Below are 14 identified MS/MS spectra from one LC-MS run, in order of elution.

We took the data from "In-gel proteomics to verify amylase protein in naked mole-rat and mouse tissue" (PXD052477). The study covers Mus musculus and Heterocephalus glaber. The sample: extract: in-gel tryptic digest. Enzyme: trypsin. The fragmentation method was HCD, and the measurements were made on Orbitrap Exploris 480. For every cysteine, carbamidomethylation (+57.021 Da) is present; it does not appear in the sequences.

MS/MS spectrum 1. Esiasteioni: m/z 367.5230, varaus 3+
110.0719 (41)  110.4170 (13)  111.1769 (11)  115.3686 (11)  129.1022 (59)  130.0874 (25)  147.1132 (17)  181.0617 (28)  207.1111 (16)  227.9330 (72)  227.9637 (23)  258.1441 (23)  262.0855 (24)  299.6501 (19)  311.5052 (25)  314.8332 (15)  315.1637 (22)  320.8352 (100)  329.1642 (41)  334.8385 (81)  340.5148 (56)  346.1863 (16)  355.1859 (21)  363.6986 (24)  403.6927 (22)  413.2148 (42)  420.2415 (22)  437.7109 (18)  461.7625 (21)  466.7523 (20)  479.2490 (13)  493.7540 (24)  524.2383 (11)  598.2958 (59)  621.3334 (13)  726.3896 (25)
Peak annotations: 147.1132: y1, 413.2148: y3, 207.1111: y3^2+, 598.2958: y5, 299.6501: y5^2+, 726.3896: y6, 363.6986: y6^2+, 420.2415: y7^2+, 493.7540: y8^2+, 262.0855: b2, 129.1022: y1-H2O, 130.0874: y1-NH3, 258.1441: y2-H2O, 355.1859: y6-NH3^2+, 461.7625: y8-CH4SO^2+, 110.0719: immonium H
Sequence: NM[+15.9949]LKGQHEK
Assignment confidence: 99%
Could also be: none
Monoisotopic mass: 1099.5444 Da
Mass error: +2.5 ppm
Share of listed intensity explained: 43%
Bond coverage: 6 of 8
Order not fixed by the main ion series: G5-Q6, H7-E8

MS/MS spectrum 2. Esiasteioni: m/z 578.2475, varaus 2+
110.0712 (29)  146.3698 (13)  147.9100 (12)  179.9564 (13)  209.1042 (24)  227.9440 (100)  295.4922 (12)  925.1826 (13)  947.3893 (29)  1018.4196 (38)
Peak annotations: 947.3893: y7, 1018.4196: y8, 209.1042: b2, 110.0712: immonium H
Sequence: HAEQECPER
Assignment confidence: 90%
Could also be: none
Monoisotopic mass: 1154.4775 Da
Mass error: +2.6 ppm
Share of listed intensity explained: 42%
Bond coverage: 2 of 8
Order not fixed by the main ion series: E3-R9

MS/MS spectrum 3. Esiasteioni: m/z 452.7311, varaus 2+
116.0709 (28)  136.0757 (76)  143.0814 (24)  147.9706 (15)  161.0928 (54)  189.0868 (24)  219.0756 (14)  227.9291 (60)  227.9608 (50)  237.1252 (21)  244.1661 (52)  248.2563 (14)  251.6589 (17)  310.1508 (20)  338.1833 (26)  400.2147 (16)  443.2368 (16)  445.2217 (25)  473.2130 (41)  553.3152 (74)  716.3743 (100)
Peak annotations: 244.1661: y2, 553.3152: y5, 716.3743: y6, 189.0868: b2, 400.2147: y7-H2O^2+, 161.0928: a2, 310.1508: int(TAH), 473.2130: int(YTAH), 136.0757: immonium Y
Sequence: STYTAHPK
Assignment confidence: 90%
Could also be: none
Monoisotopic mass: 903.4450 Da
Mass error: +2.9 ppm
Share of listed intensity explained: 60%
Bond coverage: 3 of 7
Order not fixed by the main ion series: S1-T2, T4-H6, P7-K8

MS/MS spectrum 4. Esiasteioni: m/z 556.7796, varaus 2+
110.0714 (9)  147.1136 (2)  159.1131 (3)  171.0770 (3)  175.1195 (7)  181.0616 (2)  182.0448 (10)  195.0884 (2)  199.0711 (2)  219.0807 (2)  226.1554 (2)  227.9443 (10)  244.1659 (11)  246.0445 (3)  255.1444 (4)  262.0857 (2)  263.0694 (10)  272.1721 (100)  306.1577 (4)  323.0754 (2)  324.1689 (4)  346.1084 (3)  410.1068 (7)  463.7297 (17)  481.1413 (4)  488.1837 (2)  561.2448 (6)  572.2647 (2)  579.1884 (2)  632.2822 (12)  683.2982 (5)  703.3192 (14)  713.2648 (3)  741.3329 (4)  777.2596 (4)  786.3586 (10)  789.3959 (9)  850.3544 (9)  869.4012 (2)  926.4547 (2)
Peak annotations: 147.1136: y1, 244.1659: y2, 789.3959: y8, 926.4547: y9, 463.7297: y9^2+, 324.1689: b3, 741.3329: b8, 869.4012: b9, 226.1554: y2-H2O, 306.1577: b3-H2O, 159.1131: a2, 110.0714: immonium H
Sequence: SVHGGTMAQPK
Assignment confidence: 99%
Could also be: none
Monoisotopic mass: 1111.5444 Da
Mass error: +0.2 ppm
Share of listed intensity explained: 22%
Bond coverage: 5 of 10
Order not fixed by the main ion series: S1-V2, G4-A8

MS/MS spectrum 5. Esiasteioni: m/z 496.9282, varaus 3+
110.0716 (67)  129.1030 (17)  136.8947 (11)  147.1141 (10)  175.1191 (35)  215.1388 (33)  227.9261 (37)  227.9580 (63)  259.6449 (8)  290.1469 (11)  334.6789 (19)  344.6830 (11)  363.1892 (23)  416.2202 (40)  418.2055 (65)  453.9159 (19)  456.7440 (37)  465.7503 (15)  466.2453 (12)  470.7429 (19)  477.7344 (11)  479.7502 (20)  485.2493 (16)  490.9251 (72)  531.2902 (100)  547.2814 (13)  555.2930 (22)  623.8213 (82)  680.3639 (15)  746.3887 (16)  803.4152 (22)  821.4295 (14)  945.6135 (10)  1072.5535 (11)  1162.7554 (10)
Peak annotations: 175.1191: y1, 290.1469: y2, 418.2055: y3, 531.2902: y4, 334.6789: y5^2+, 363.1892: y6^2+, 555.2930: y9^2+, 623.8213: y10^2+, 416.2202: y10^3+, 680.3639: y11^2+, 453.9159: y11^3+, 821.4295: b7, 479.7502: b8^2+, 259.6449: b4-H2O^2+, 746.3887: b6-H2O, 803.4152: b7-H2O, 470.7429: b8-H2O^2+, 215.1388: a2, 490.9251: precursor-H2O^3+, 110.0716: immonium H
Sequence: ELHRVEGHIQDR
Assignment confidence: 99%
Could also be: none
Monoisotopic mass: 1487.7593 Da
Mass error: +2.3 ppm
Share of listed intensity explained: 71%
Bond coverage: 9 of 11
Order not fixed by the main ion series: R4-E6

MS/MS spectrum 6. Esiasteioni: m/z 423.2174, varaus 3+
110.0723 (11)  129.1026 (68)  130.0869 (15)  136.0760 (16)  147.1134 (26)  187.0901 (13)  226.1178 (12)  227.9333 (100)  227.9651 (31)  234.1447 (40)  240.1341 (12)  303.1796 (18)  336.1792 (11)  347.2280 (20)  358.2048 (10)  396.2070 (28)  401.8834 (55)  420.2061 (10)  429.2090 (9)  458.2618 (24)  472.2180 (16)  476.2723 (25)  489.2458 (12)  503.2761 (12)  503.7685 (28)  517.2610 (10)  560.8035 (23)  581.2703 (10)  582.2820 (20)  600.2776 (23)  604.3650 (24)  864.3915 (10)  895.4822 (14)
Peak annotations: 147.1134: y1, 234.1447: y2, 347.2280: y3, 476.2723: y4, 604.3650: y5, 895.4822: y7, 560.8035: y9^2+, 129.1026: y1-H2O, 130.0869: y1-NH3, 458.2618: y4-H2O, 358.2048: y6-NH3^2+, 503.2761: y8-H2O^2+, 503.7685: y8-NH3^2+, 472.2180: b4-CH4SO, 600.2776: b5-CH4SO, 401.8834: precursor-CH4SO^3+, 136.0760: immonium Y
Sequence: M[+15.9949]PQYQKELSK
Assignment confidence: 99%
Could also be: none
Monoisotopic mass: 1266.6278 Da
Mass error: +2.0 ppm
Share of listed intensity explained: 58%
Bond coverage: 7 of 9
Order not fixed by the main ion series: P2-Q3, Y4-Q5

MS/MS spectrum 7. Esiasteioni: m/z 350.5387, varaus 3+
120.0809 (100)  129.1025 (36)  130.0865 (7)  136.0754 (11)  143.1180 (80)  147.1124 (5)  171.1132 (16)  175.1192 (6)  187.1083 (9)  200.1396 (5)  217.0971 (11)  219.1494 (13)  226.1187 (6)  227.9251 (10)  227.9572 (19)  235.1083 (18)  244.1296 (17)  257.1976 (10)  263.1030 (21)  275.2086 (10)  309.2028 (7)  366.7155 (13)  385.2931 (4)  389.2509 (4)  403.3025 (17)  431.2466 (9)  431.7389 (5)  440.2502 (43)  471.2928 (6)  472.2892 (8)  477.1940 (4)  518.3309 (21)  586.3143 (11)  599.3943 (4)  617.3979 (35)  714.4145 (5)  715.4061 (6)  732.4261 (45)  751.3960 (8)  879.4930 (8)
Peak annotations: 147.1124: y1, 275.2086: y2, 403.3025: y3, 518.3309: y4, 617.3979: y5, 309.2028: y5^2+, 732.4261: y6, 366.7155: y6^2+, 879.4930: y7, 440.2502: y7^2+, 171.1132: b2, 129.1025: y1-H2O, 130.0865: y1-NH3, 257.1976: y2-H2O, 385.2931: y3-H2O, 714.4145: y6-H2O, 431.2466: y7-H2O^2+, 431.7389: y7-NH3^2+, 143.1180: a2, 235.1083: int(FD-CO), 244.1296: int(DK), 263.1030: int(FD), 471.2928: int(VDKK), 120.0809: immonium F
Sequence: AVFDVDKKK
Assignment confidence: 99%
Could also be: none
Monoisotopic mass: 1048.5917 Da
Mass error: +2.4 ppm
Share of listed intensity explained: 80%
Bond coverage: 7 of 8
Order not fixed by the main ion series: A1-V2

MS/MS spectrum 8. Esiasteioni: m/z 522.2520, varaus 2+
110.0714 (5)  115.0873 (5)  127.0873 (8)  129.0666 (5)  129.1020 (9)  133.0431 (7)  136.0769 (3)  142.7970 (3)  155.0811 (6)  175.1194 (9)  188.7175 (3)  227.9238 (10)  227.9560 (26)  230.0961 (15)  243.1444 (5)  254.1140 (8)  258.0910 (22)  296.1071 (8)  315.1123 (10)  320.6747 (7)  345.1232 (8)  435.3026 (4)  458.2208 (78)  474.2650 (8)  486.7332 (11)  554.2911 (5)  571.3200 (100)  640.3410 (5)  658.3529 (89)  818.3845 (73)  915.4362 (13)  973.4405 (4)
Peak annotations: 175.1194: y1, 474.2650: y4, 571.3200: y5, 658.3529: y6, 818.3845: y7, 915.4362: y8, 458.2208: y8^2+, 486.7332: y9^2+, 129.0666: b2, 554.2911: y5-NH3, 640.3410: y6-H2O, 320.6747: y6-H2O^2+, 127.0873: int(GP-CO), 155.0811: int(GP), 230.0961: int(PC-CO), 258.0910: int(PC), 315.1123: int(GPC), 345.1232: int(PCS), 133.0431: immonium C(cam)
Sequence: AGPCSPGLER
Assignment confidence: 99%
Could also be: none
Monoisotopic mass: 1042.4866 Da
Mass error: +2.7 ppm
Share of listed intensity explained: 84%
Bond coverage: 7 of 9
Order not fixed by the main ion series: G7-E9

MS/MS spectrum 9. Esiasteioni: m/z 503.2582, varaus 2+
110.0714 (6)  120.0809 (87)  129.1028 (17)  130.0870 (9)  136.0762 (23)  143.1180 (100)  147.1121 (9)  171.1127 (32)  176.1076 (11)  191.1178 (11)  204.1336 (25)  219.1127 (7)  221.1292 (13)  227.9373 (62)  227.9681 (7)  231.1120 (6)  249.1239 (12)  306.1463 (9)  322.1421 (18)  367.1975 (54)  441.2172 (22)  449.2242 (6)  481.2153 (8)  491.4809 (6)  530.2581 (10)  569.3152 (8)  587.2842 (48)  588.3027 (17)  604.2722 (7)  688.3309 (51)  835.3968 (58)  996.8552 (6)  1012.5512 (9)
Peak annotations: 147.1121: y1, 204.1336: y2, 367.1975: y3, 530.2581: y4, 587.2842: y5, 688.3309: y6, 835.3968: y7, 171.1127: b2, 129.1028: y1-H2O, 130.0870: y1-NH3, 143.1180: a2, 221.1292: int(FT-CO), 231.1120: int(FT-H2O), 249.1239: int(FT), 306.1463: int(FTG), 322.1421: int(TGY), 120.0809: immonium F, 136.0762: immonium Y
Sequence: AVFTGYYGK
Assignment confidence: 99%
Could also be: none
Monoisotopic mass: 1004.4967 Da
Mass error: +5.1 ppm
Share of listed intensity explained: 75%
Bond coverage: 7 of 8
Order not fixed by the main ion series: A1-V2

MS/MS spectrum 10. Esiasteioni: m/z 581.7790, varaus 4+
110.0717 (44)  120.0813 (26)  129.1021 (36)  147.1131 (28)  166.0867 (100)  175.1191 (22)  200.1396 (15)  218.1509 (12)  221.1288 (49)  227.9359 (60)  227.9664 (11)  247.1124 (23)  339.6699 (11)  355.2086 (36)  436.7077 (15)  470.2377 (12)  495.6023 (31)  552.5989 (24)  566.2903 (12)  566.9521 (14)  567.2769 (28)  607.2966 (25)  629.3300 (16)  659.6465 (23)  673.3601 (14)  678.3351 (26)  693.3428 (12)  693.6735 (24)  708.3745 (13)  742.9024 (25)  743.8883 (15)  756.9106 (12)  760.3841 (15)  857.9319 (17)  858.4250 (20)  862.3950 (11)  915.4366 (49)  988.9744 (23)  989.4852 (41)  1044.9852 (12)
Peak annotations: 147.1131: y1, 218.1509: y2, 355.2086: y3, 470.2377: y4, 607.2966: y5, 678.3351: y6, 339.6699: y6^2+, 436.7077: y8^2+, 742.9024: y13^2+, 495.6023: y13^3+, 857.9319: y15^2+, 915.4366: y16^2+, 988.9744: y17^2+, 659.6465: y17^3+, 693.3428: y18^3+, 247.1124: b2, 129.1021: y1-H2O, 200.1396: y2-H2O, 1044.9852: b18-H2O^2+, 110.0717: immonium H, 120.0813: immonium F, 693.6735: y18^3+ isotope
Sequence: VM[+15.9949]TFDDDIRVPFGHAHDHAK
Assignment confidence: 99%
Could also be: none
Monoisotopic mass: 2323.0804 Da
Mass error: +2.8 ppm
Share of listed intensity explained: 52%
Bond coverage: 12 of 19
Order not fixed by the main ion series: V1-M2, I8-F12, G13-H14

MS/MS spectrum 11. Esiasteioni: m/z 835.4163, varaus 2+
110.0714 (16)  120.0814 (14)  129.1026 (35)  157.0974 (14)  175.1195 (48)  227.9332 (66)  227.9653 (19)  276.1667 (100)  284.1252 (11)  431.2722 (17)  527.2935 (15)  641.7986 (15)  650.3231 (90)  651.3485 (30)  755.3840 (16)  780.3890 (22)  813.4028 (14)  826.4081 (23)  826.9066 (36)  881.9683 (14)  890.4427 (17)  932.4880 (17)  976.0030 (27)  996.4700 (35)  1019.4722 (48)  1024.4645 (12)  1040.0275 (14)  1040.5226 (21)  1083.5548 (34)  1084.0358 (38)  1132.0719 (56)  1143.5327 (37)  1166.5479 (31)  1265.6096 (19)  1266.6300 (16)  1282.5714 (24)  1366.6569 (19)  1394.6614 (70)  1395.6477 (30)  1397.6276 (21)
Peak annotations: 175.1195: y1, 276.1667: y2, 651.3485: y5, 780.3890: y6, 996.4700: y8, 1143.5327: y9, 650.3231: y10^2+, 157.0974: b2, 527.2935: b5, 890.4427: b8, 1019.4722: b9, 1166.5479: b10, 1265.6096: b11, 1394.6614: b12, 1397.6276: y11-NH3, 129.1026: a2, 1366.6569: a12, 826.4081: precursor-H2O^2+, 826.9066: precursor-NH3^2+, 120.0814: immonium F
Sequence: GVVDRFSEEFVETR
Assignment confidence: 99%
Could also be: none
Monoisotopic mass: 1668.8107 Da
Mass error: +4.4 ppm
Share of listed intensity explained: 60%
Bond coverage: 10 of 13
Order not fixed by the main ion series: G1-V2, V3-D4, S7-E8

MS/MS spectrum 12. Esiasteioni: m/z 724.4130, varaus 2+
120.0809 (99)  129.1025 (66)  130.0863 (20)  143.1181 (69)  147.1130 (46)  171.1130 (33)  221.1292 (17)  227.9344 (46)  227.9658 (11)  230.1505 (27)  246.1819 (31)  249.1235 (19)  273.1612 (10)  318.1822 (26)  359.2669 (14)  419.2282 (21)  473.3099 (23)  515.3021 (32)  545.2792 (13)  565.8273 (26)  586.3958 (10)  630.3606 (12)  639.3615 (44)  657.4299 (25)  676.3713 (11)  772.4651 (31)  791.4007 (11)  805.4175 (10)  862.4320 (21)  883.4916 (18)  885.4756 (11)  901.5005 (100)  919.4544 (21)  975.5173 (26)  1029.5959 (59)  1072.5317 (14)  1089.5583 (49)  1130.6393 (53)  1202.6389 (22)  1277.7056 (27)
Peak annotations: 147.1130: y1, 246.1819: y2, 359.2669: y3, 473.3099: y4, 586.3958: y5, 657.4299: y6, 772.4651: y7, 901.5005: y8, 1029.5959: y9, 515.3021: y9^2+, 1130.6393: y10, 565.8273: y10^2+, 1277.7056: y11, 639.3615: y11^2+, 171.1130: b2, 318.1822: b3, 419.2282: b4, 676.3713: b6, 791.4007: b7, 862.4320: b8, 975.5173: b9, 1089.5583: b10, 545.2792: b10^2+, 1202.6389: b11, 129.1025: y1-H2O, 130.0863: y1-NH3, 883.4916: y8-H2O, 630.3606: y11-H2O^2+, 1072.5317: b10-NH3, 143.1181: a2, 221.1292: int(FT-CO), 230.1505: int(TK), 249.1235: int(FT), 120.0809: immonium F
Sequence: GIFTKEDALNLVK
Assignment confidence: 99%
Could also be: none
Monoisotopic mass: 1446.8082 Da
Mass error: +2.2 ppm
Share of listed intensity explained: 91%
Bond coverage: 11 of 12
Order not fixed by the main ion series: G1-I2

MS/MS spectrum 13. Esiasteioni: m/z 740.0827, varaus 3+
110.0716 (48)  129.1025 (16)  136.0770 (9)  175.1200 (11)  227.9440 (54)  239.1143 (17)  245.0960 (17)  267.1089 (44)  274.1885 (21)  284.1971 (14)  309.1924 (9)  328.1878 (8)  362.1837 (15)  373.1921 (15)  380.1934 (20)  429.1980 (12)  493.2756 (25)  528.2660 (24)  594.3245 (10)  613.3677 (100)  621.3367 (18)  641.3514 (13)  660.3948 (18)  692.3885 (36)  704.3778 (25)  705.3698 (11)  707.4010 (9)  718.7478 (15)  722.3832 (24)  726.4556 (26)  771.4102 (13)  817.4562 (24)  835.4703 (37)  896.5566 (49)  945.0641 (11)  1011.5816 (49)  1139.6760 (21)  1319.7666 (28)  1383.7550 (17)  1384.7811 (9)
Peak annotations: 175.1200: y1, 274.1885: y2, 613.3677: y5, 726.4556: y6, 896.5566: y8, 1011.5816: y9, 1139.6760: y10, 1383.7550: y12, 692.3885: y12^2+, 267.1089: b2, 380.1934: b3, 493.2756: b4, 621.3367: b5, 722.3832: b6, 835.4703: b7, 1319.7666: y12-CH4SO, 362.1837: b3-H2O, 704.3778: b6-H2O, 817.4562: b7-H2O, 239.1143: a2, 718.7478: precursor-CH4SO^3+, 245.0960: int(PM[+15.9949]), 284.1971: int(GLI), 373.1921: int(PM[+15.9949]K), 110.0716: immonium H
Sequence: HELIQTLPM[+15.9949]KDGLIPLEVR
Assignment confidence: 99%
Could also be: none
Monoisotopic mass: 2217.2191 Da
Mass error: +3.2 ppm
Share of listed intensity explained: 76%
Bond coverage: 13 of 18
Order not fixed by the main ion series: H1-E2, P8-M9, G12-L13, P15-E17

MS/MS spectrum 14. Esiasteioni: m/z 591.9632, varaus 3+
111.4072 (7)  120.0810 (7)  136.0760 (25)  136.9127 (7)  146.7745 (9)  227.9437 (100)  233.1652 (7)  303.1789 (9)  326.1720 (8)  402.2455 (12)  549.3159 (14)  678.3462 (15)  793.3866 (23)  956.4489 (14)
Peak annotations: 303.1789: y2, 402.2455: y3, 549.3159: y4, 793.3866: y6, 956.4489: y7, 233.1652: a2, 120.0810: immonium F, 136.0760: immonium Y
Sequence: LFVEESIYDEFVQR
Assignment confidence: 90%
Could also be: none
Monoisotopic mass: 1772.8621 Da
Mass error: +3.2 ppm
Share of listed intensity explained: 43%
Bond coverage: 5 of 13
Order not fixed by the main ion series: L1-I7, D9-E10, Q13-R14